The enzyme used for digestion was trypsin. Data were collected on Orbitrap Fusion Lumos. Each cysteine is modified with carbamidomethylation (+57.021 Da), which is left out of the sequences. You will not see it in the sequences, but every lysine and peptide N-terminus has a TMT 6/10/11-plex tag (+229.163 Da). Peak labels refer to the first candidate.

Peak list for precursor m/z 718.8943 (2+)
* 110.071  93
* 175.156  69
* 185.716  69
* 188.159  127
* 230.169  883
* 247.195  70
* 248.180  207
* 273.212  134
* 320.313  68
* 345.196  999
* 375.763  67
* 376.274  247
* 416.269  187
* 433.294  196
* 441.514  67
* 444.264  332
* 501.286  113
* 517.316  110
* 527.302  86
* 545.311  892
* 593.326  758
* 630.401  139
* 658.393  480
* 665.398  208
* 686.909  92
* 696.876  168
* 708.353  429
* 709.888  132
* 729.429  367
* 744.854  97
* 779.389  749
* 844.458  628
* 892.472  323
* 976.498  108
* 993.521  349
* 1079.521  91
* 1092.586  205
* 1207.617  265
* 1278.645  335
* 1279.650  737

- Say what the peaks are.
  230.169 → cleaved tag
345.196 → b1
376.274 → y1
416.269 → a2
433.294 → y2
444.264 → b2
517.316 → a3
527.302 → b3-H2O
545.311 → b3
593.326 → y3
630.401 → a4
658.393 → b4
708.353 → y4
709.888 → p-H2O^2
729.429 → b5
779.389 → y5
844.458 → b6
892.472 → y6
976.498 → y7-NH3
993.521 → y7
1092.586 → y8

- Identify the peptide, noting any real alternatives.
  DVTIADCGK, 99%

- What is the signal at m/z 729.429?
  The peak at m/z 729.429 is assigned to b5, which represents the first 5 residues (DVTIA), charge 1+.